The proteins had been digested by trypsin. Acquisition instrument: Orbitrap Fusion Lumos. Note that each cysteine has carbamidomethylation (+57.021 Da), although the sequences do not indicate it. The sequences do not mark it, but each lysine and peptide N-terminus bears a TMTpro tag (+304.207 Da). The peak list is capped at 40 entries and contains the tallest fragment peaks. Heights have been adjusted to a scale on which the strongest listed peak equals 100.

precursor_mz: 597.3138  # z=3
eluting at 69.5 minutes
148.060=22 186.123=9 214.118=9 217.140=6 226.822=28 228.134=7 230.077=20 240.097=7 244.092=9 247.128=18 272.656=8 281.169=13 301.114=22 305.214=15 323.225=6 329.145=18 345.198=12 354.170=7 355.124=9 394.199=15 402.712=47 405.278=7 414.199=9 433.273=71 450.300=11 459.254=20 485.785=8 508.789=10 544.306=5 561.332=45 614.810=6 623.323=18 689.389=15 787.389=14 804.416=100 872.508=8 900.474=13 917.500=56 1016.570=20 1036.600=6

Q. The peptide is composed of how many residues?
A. 13 residues long.

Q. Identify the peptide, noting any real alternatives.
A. {"QQQDLVNDALNVE": "99%"}

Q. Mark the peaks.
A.
- y1 +E, 148.060
- y2 +V, 247.128
- b1 +Q, 433.273
- b2 +Q, 561.332
- b3 +Q, 689.389
- b4 +D, 804.416
- b5 +L, 917.500
- b6 +V, 1016.570
- b2-NH3, 544.306
- b4-NH3, 787.389
- b5-NH3, 900.474
- a1, 405.278
- int VN-CO, 186.123
- int VN, 214.118
- int LN, 228.134
- int ND, 230.077
- int QD, 244.092
- int NDA, 301.114
- int VND, 329.145
- int NDAL, 414.199
- cleaved tag, 305.214

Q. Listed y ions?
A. y1 and y2.